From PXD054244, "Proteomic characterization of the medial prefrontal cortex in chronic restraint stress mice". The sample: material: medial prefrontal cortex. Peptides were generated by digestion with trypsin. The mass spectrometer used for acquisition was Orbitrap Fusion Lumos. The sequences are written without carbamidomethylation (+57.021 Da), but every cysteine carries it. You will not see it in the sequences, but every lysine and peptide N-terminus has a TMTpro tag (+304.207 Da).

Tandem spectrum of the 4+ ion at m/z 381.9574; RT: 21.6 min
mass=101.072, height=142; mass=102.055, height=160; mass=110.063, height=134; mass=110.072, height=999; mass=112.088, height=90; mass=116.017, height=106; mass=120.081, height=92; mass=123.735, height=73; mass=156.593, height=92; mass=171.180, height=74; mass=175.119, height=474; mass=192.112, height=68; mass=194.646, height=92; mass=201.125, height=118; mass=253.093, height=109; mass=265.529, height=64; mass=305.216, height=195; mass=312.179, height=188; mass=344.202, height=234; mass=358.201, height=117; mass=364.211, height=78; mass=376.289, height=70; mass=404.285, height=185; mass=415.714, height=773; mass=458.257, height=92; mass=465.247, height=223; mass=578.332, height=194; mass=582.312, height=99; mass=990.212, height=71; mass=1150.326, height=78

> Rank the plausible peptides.
CLHDIAQAHR
Chance of being right: 99%

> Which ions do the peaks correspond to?
y1 (175.12), y2 (312.18), y2++ (156.59), y3++ (192.11), y5 (582.31), b1 (465.25), b2 (578.33), b3++ (358.20), b4++ (415.71), HD internal (253.09), imm Q (101.07), imm H (110.07), imm R-NH3 (112.09), cleaved tag (305.22)